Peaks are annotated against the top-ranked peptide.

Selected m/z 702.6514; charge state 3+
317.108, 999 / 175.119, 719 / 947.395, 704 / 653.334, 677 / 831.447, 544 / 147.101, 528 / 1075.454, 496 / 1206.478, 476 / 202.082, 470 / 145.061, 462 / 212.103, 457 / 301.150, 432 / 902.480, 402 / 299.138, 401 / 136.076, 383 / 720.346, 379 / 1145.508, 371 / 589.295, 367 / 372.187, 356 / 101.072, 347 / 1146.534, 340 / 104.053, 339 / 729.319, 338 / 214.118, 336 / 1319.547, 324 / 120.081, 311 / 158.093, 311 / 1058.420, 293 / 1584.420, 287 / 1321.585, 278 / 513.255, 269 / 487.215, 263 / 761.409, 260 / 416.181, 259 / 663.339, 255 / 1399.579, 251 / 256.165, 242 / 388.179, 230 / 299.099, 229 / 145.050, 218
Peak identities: 175.119 y1+, 513.255 y4+, 729.319 y6+, 947.395 y8+, 1075.454 y9+, 1206.478 y10+, 145.061 b2+, 202.082 b3+, 317.108 b4+, 416.181 b5+, 487.215 b6+, 158.093 y1-NH3+, 1058.420 y9-NH3+, 299.099 b4-H2O+, 388.179 a5+, 214.118 int(GGV), 301.150 int(SGGV), 101.072 Imm-Q, 104.053 Imm-M
Candidate: SGGDVASGGVLMQSMTDNSHR (confidence 0.99)
PTMs: none
Chemical formula: C82H136N28O33S2
Precursor mass error: +2.7 ppm
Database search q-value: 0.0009
Measured neutral mass: 2104.932 Da
Order taken from the database: S1-G2, S7-L11, S14-M15, T16-D17, N18-H20

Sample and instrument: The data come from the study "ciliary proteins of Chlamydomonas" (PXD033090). The specimen is from Chlamydomonas reinhardtii. Enzymatic digestion was performed using trypsin. Fragmentation was carried out by HCD, with Q Exactive HF as the instrument.